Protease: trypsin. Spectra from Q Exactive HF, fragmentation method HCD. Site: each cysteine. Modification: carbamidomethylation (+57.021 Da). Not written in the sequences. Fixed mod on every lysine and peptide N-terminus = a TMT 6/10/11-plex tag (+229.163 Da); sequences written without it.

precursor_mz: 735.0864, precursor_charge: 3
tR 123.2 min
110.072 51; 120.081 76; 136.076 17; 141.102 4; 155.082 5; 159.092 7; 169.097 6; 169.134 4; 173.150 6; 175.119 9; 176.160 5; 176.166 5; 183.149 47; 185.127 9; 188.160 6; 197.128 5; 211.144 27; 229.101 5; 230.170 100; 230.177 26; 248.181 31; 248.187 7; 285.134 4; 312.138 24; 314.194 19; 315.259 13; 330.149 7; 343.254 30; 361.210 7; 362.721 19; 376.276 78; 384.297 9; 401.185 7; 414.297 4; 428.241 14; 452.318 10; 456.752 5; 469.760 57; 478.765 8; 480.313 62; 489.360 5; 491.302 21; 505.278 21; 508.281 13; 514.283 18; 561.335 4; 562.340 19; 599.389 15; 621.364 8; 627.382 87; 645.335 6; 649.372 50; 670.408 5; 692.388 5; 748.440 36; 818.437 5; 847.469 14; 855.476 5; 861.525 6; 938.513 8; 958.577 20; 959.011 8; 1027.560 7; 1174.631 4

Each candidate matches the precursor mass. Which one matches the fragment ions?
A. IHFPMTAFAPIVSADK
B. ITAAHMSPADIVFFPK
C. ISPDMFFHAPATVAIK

A = IHFPMTAFAPIVSADK. b and y ion matches: 18 for A, 2 for B and 3 for C.

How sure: 99%
What each peak is: 110.072 (imm(H)); 120.081 (imm(F)); 141.102 (int AP-CO); 169.097 (int AP); 183.149 (int PI-CO); 211.144 (int PI); 229.101 (int PM); 230.170 (cleaved tag); 285.134 (int HF); 312.138 (int PMT-H2O); 314.194 (b3++); 315.259 (a1); 330.149 (int PMT); 343.254 (b1); 362.721 (b4++); 376.276 (y1); 401.185 (int PMTA); 428.241 (b5++); 452.318 (a2); 469.760 (b6-H2O++); 478.765 (b6++); 480.313 (b2); 491.302 (y2); 505.278 (b7-H2O++); 514.283 (b7++); 562.340 (y3); 599.389 (a3); 627.382 (b3); 649.372 (y4); 748.440 (y5); 855.476 (b5); 861.525 (y6); 938.513 (b6-H2O); 958.577 (y7); 1027.560 (b7); 1174.631 (b8)